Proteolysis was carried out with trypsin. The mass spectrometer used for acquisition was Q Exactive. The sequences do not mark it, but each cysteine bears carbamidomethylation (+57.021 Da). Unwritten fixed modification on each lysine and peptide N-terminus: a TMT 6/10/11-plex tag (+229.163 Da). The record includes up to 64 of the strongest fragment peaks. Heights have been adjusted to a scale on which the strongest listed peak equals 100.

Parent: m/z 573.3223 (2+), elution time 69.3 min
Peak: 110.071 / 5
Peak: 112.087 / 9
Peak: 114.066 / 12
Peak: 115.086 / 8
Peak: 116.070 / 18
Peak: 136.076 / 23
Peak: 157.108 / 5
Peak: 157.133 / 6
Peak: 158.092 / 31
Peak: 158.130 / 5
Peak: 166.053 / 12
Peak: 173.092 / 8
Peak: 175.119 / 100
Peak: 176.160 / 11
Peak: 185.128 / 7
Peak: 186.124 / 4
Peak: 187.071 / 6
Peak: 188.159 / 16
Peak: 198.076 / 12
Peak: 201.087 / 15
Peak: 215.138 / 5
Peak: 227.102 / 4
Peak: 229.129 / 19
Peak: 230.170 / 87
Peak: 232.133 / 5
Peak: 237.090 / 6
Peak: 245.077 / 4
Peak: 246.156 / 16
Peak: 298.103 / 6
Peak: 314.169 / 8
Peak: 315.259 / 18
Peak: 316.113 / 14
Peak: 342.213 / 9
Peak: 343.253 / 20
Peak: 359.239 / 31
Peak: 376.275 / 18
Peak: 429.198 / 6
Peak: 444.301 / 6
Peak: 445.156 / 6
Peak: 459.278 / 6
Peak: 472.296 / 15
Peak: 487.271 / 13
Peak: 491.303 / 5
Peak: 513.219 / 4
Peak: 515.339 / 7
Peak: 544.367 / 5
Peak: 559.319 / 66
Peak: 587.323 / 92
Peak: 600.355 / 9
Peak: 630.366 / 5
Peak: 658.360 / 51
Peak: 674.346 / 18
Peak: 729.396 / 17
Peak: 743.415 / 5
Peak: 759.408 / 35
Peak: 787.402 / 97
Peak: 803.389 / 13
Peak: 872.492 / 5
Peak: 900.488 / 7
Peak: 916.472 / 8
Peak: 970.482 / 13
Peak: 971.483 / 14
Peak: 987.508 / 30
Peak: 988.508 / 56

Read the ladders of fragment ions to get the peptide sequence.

The precursor appears at m/z 573.3223 with charge 2+; its neutral mass is 1144.630 Da.

The y ions, taken from the C-terminus, build up from water plus a proton (19.018):
y1 175.119: +156.101 = R
y2 246.156: +71.037 = A
y3 359.239: +113.083 = L/I
y5 559.319: +200.080 = a gap consistent with A + E
y6 674.346: +115.027 = D
y7 803.389: +129.043 = tentatively E
Delta mass, final y ion to intact peptide (MH+): 342.25 = L/I with the terminal +229.16

b series, N-terminal residue first, counted from a proton (1.007):
b1 343.253: +342.246 = L/I with the terminal +229.16
b2 472.296: +129.043 = tentatively E
b3 587.323: +115.027 = D
b4 658.360: +71.037 = A
b5 787.402: +129.042 = E
b6 900.488: +113.086 = L/I
From the final b ion to the whole peptide (MH+ minus water): 227.14 = a gap consistent with A + R, or L/I + N, or Q + V

Putting the steps together: L[129.043 Da]DAELAR. This is not a full sequence. L = Leu or Ile.

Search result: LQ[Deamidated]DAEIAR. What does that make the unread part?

The gap of 129.043 is Q[Deamidated], calculated 129.043.
Peptide mass: 1144.629 Da (calculated).

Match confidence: 99%
Labelled peaks: {"y1": 175.119, "y2": 246.156, "y3": 359.239, "y5": 559.319, "y6": 674.346, "y7": 803.389, "b1": 343.253, "b2": 472.296, "b3": 587.323, "b4": 658.360, "b5": 787.402, "b6": 900.488, "y1-H2O": 157.108, "y1-NH3": 158.092, "y2-NH3": 229.129, "y3-NH3": 342.213, "a1": 315.259, "a2": 444.301, "a4": 630.366, "a5": 759.408, "a6": 872.492, "int IA-CO": 157.133, "int AE-CO": 173.092, "int IA": 185.128, "int DA": 187.071, "int AE": 201.087, "int Q[Deamidated]D": 245.077, "int AEI": 314.169, "int Q[Deamidated]DA": 316.113, "int DAEI": 429.198, "int Q[Deamidated]DAE": 445.156, "Imm-R-NH3": 112.087, "intact tag": 230.170}